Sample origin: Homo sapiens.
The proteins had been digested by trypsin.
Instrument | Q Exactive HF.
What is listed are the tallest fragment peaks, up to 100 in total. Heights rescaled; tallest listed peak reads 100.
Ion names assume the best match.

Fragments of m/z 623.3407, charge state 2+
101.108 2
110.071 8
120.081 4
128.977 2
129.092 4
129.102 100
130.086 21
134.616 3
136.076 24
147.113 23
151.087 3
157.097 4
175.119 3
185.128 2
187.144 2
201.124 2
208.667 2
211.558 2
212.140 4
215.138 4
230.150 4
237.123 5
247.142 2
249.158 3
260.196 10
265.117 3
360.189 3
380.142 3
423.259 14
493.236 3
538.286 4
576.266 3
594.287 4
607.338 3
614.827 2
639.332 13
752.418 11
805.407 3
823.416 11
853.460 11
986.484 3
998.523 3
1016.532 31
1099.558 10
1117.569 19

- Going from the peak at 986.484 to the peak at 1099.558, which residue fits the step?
  Subtraction gives 113.074, which matches the residue mass of leucine or isoleucine (L/I) (113.084).

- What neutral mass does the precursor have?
  1244.667 Da, found by subtracting 1.00728 from the m/z and multiplying the difference by 2.

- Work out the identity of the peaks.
  y1 +K (147.113) | y2 +L (260.196) | y3 +Y (423.259) | y4 +D (538.286) | y5 +T (639.332) | y6 +L (752.418) | y7 +T (853.460) | y8 +Y (1016.532) | y9 +T (1117.569) | b2 +KT (230.150) | b5 +YTL (607.338) | b7 +TD (823.416) | b8 +Y (986.484) | b9 +L (1099.558) | y1-H2O (129.102) | y1-NH3 (130.086) | y8-H2O (998.523) | b2-H2O (212.140) | b7-H2O (805.407) | a1 (101.108) | precursor-NH3^2 (614.827) | int(TL-CO) (187.144) | int(TL) (215.138) | int(TY-CO) (237.123) | int(TY) (265.117) | int(TDY) (380.142) | Imm-Y (136.076)

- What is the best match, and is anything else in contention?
  - KTYTLTDYLK 0.99